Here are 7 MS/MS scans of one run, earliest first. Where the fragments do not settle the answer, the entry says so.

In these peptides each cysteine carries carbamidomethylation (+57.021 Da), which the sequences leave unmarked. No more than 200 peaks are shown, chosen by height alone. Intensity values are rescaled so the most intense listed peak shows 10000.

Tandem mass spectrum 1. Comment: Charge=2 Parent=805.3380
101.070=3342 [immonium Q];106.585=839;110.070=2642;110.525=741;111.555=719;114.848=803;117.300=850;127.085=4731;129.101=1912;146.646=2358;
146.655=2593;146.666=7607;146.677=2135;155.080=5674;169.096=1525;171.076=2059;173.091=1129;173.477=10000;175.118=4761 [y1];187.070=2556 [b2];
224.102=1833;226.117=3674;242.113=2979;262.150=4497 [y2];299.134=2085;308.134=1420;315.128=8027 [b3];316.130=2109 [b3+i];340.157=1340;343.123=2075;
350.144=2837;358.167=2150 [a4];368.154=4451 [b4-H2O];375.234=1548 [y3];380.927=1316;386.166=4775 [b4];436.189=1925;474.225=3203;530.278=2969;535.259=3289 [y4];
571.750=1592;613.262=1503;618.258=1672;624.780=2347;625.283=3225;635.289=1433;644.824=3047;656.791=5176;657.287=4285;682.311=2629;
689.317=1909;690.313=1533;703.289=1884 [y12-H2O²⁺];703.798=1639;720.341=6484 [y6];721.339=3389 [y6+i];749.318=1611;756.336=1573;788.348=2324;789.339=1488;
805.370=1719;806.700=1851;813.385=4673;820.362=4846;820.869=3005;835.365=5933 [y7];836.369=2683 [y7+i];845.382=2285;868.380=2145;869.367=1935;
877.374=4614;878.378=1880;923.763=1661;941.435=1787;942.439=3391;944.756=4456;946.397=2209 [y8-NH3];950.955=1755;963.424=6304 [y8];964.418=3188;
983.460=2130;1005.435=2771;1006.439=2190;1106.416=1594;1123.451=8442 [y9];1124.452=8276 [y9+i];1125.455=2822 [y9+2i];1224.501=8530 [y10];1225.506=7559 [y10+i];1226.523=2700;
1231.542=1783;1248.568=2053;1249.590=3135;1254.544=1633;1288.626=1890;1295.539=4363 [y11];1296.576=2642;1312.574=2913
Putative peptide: ADQATCQN[Deamidated]GQCISR
Est. probability: 0.99
PTMs: deamidation on N8
Molecular formula: C60H100N22O26S2
Calculated monoisotopic mass: 1608.6621 Da
Bonds covered: 11 of 13

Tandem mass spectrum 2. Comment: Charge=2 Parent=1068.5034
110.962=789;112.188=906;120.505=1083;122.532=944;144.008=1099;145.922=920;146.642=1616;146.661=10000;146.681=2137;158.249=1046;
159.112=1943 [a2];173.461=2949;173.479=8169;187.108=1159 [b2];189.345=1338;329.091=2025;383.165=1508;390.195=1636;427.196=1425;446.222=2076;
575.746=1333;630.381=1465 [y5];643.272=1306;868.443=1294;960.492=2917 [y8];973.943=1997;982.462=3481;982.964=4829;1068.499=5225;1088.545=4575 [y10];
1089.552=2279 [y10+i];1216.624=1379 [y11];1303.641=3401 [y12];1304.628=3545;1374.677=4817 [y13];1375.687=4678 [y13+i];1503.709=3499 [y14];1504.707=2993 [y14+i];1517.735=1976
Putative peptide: SVEGCVEASQGATNDEQLLK at M+1
Est. probability: 0.90
PTMs: only the fixed ones
Molecular formula: C86H143N25O36S
Calculated monoisotopic mass: 2133.9848 Da
Bonds covered: 8 of 19

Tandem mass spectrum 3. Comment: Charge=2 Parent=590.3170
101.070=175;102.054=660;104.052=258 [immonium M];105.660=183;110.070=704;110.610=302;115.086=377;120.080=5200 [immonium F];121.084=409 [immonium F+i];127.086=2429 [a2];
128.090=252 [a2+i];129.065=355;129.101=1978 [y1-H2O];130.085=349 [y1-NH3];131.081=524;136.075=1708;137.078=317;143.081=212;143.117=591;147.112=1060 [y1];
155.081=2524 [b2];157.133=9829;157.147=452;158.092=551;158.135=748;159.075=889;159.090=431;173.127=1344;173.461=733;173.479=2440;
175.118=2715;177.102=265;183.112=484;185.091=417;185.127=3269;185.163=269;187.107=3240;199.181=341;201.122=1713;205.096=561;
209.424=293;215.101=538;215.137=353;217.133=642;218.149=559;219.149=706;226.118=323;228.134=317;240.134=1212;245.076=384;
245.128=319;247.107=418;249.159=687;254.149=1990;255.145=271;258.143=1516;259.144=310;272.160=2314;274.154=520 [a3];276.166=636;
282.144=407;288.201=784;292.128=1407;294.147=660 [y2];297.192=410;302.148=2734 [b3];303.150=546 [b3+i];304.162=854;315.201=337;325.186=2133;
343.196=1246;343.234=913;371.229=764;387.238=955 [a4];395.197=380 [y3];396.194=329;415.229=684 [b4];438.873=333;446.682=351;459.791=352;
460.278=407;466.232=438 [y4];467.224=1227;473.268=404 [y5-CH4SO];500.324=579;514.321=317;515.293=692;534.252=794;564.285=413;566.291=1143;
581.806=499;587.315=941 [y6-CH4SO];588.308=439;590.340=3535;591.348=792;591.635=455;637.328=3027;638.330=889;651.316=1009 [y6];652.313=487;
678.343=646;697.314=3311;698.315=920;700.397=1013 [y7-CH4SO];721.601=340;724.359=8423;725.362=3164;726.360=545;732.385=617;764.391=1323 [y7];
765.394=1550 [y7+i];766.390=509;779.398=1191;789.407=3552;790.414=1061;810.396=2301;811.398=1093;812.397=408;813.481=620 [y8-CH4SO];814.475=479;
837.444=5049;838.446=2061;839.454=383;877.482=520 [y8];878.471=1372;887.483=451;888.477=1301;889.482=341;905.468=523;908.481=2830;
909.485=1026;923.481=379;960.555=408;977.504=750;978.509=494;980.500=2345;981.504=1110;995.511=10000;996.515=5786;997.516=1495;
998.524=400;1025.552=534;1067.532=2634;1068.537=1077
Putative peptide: GPFLLNAATM[Oxidation]K at M+1
Est. probability: 0.90
PTMs: oxidation on M10
Molecular formula: C53H87N13O15S
Calculated monoisotopic mass: 1177.6165 Da
Bonds covered: 8 of 10
Likely co-fragmented peptide: AISALSAVYER, 2+, precursor 590.32. Ions: 175.118 y1; 185.127 b2; 272.160 b3; 304.162 y2; 343.196 b4; 467.224 y3; 566.291 y4; 637.328 y5; 724.359 y6; 837.444 y7; 908.481 y8; 995.511 y9

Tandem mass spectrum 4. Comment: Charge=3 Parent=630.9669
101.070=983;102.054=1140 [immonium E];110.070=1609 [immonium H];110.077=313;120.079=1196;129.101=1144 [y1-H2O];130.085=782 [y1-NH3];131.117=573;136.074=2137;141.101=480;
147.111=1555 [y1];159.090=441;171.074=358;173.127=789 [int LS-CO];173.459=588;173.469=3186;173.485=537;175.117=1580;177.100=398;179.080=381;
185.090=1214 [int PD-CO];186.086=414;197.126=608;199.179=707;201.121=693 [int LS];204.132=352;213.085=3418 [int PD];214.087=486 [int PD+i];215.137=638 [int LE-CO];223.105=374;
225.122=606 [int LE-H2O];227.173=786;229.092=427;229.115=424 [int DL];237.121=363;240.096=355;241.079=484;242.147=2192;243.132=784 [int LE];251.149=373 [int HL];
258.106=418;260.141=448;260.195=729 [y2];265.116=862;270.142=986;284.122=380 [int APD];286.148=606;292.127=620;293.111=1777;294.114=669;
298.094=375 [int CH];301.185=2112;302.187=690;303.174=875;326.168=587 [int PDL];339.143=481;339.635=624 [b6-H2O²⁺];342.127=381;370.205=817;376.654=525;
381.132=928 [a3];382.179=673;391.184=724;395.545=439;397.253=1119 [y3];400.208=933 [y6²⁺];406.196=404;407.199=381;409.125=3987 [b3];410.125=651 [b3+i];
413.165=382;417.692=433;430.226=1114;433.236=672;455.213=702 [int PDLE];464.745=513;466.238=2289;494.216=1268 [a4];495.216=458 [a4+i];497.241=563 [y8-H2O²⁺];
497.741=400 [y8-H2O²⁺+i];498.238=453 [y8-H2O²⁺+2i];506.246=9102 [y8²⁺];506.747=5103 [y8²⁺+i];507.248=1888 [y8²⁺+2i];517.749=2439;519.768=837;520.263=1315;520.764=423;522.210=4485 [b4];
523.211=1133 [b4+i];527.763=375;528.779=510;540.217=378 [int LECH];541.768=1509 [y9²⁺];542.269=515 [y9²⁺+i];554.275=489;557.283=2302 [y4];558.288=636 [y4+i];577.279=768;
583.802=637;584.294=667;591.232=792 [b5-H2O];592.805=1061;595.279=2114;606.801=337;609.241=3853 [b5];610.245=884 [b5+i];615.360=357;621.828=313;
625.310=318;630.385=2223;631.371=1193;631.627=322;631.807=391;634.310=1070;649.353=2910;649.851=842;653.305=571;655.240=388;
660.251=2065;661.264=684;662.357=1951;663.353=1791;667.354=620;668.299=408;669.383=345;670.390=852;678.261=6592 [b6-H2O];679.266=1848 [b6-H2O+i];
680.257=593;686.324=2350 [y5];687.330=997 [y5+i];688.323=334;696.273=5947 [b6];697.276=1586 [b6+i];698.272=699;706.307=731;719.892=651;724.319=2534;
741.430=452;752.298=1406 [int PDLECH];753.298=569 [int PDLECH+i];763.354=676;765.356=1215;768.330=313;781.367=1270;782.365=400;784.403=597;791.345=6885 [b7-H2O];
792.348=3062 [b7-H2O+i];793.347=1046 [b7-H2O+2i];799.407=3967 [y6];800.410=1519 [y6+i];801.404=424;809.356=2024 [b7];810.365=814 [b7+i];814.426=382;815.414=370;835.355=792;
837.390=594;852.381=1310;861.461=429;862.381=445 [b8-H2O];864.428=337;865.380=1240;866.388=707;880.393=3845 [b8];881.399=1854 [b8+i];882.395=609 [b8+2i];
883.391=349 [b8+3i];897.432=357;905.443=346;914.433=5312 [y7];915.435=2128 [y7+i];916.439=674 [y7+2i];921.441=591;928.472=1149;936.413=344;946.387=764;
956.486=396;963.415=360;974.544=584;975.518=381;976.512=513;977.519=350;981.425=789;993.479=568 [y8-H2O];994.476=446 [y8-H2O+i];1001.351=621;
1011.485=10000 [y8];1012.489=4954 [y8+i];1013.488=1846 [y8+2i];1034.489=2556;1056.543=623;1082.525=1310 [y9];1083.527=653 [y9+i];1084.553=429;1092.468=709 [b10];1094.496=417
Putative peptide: CQ[Ammonia-loss]HLSSIAPDLECHLK
Est. probability: 0.75

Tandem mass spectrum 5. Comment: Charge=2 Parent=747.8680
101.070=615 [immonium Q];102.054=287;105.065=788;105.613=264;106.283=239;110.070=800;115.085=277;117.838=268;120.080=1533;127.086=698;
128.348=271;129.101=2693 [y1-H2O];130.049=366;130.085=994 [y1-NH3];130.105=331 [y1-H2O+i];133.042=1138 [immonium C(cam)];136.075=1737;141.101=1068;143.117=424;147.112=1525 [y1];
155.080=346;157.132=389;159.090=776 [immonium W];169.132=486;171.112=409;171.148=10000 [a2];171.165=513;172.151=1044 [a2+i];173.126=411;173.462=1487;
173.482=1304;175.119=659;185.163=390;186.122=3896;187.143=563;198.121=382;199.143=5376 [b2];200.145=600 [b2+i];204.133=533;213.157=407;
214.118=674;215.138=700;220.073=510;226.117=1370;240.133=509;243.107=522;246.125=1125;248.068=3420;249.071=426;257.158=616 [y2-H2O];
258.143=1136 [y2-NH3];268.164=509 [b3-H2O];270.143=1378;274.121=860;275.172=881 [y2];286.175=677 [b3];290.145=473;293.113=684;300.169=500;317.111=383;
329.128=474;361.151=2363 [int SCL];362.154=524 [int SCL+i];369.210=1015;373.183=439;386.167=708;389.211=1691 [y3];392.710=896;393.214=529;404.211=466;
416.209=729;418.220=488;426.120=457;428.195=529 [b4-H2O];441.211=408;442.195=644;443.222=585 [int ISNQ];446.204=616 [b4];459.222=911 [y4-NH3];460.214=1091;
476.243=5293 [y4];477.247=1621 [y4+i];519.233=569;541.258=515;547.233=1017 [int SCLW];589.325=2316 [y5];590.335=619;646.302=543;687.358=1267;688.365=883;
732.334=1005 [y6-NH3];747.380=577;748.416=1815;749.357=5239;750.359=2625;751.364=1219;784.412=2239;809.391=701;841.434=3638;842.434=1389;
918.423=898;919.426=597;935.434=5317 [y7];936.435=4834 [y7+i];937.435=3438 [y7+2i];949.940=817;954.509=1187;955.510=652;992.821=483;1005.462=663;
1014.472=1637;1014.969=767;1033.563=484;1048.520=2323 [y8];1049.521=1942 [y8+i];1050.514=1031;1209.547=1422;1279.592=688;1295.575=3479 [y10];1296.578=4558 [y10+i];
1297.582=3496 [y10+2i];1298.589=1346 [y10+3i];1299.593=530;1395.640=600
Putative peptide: VVSCLWCISNQK at M+1
Est. probability: 0.99
PTMs: only the fixed ones
Molecular formula: C64H104N18O19S2
Calculated monoisotopic mass: 1492.7167 Da
Bonds covered: 9 of 11

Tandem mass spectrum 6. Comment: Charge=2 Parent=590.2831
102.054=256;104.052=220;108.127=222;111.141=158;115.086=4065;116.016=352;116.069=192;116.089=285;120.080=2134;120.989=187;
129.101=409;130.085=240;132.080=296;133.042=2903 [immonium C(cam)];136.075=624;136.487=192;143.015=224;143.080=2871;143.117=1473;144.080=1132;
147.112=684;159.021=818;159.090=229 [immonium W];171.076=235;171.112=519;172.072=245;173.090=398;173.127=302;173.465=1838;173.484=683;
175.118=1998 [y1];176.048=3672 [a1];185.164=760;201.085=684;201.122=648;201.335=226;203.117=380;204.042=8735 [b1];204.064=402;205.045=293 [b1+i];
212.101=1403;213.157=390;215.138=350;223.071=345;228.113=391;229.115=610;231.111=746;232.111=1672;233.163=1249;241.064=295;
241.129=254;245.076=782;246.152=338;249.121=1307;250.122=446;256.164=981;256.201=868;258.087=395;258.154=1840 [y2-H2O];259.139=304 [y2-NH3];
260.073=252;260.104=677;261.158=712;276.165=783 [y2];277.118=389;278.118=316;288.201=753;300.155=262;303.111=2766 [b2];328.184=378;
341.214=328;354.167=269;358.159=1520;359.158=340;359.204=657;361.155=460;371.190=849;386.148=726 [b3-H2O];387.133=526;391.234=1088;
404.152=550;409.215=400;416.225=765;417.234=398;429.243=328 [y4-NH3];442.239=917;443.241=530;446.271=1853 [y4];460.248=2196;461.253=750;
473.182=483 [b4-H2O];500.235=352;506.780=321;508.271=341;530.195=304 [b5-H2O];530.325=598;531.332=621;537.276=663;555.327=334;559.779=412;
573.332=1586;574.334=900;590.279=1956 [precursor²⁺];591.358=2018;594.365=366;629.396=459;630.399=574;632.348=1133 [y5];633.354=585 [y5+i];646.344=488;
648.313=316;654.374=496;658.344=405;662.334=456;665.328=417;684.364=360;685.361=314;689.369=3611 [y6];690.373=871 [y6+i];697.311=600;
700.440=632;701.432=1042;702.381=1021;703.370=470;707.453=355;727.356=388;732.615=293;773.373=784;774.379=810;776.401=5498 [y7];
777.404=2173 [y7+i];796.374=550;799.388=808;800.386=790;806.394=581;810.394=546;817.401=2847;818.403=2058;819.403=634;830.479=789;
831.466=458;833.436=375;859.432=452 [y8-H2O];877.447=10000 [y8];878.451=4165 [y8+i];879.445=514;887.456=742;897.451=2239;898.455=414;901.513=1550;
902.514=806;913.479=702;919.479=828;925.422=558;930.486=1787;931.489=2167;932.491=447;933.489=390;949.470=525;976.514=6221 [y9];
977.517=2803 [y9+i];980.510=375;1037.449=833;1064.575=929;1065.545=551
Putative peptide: [Carbamyl]-CVTSGWGLTR
Est. probability: 0.90
PTMs: carbamylation on the N-terminus
Molecular formula: C49H78N16O16S
Calculated monoisotopic mass: 1178.5502 Da
Bonds covered: 8 of 9

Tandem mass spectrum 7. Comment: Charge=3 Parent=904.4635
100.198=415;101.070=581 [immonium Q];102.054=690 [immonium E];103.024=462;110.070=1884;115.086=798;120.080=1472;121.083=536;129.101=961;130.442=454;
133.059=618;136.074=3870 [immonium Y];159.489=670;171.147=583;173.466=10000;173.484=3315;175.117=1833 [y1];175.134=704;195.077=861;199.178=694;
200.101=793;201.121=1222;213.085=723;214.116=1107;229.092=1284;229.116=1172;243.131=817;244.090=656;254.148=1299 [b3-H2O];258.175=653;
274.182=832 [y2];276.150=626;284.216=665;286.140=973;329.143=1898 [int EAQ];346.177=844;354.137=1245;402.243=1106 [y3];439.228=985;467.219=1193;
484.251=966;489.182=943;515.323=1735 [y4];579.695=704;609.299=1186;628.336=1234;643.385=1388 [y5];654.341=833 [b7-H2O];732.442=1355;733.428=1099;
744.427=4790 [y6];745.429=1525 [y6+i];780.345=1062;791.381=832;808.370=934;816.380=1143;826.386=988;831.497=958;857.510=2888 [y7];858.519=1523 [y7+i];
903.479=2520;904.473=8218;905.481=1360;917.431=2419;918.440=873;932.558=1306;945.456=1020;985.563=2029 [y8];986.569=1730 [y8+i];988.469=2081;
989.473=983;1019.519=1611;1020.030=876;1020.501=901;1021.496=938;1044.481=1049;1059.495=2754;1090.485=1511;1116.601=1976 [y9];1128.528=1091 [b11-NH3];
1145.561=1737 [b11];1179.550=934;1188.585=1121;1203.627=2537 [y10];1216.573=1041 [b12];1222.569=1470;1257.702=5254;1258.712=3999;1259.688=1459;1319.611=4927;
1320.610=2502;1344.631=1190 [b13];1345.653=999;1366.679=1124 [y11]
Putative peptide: ASLEGTLKDTEAQYSMQLTQLQVR at M+1
Est. probability: 0.90
PTMs: none
Molecular formula: C115H192N32O41S
Calculated monoisotopic mass: 2709.3643 Da
Bonds covered: 13 of 23

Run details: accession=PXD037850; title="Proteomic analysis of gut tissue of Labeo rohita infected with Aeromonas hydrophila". Sample from Labeo rohita. The sample: material: intestine tissue; treatment: vehicle (PBS injection); time: 48 hours post infection. Proteolytic enzyme: trypsin. Mass spectrometer: Orbitrap Fusion. Fragmentation method: HCD.